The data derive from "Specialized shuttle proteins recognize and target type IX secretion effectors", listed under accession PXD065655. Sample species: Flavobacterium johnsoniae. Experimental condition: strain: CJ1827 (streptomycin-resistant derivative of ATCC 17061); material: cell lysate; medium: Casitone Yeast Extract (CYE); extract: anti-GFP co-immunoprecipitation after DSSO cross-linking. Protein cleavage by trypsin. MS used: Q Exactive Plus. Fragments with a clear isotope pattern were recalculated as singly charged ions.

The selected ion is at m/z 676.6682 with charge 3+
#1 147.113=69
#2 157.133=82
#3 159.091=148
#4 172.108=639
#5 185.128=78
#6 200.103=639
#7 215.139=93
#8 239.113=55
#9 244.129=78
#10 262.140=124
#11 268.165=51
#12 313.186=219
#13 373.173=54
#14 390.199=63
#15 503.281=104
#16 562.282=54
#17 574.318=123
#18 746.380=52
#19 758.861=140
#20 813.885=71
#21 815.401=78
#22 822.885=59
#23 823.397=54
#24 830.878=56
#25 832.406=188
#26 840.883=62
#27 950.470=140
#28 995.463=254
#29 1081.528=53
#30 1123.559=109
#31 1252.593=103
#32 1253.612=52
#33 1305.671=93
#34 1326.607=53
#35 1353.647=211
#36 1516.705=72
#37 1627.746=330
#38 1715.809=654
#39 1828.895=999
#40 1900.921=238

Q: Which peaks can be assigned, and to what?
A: 147.113: y1 | 157.133: int. AL-CO | 172.108: a2 | 185.128: int. AL | 200.103: b2 | 244.129: y2-H2O | 262.140: y2 | 313.186: b3 | 373.173: y3-NH3 | 390.199: y3 | 503.281: y4 | 562.282: y9++ | 574.318: y5 | 758.861: y12++ | 813.885: y13-H2O++ | 822.885: y13++ | 832.406: y7 | 950.470: y16++ | 995.463: y8 | 1123.559: y9 | 1252.593: y10 | 1353.647: y11 | 1516.705: y12 | 1627.746: y13-NH3 | 1715.809: y14 | 1828.895: y15

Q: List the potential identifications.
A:
* [Carbamidomethyl]-AALAQYTEKYEEALQDK [highly likely, 85%]
* something unlisted [less likely, 15%]

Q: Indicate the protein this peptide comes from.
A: Subtilase family protein (SAMN05444388_101751, A0A1M5H8U8), residues 161 to 177.

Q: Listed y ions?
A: y1, y2, y3, y4, y5, y7, y8, y9, y10, y11, y12, y13, y14, y15 and y16.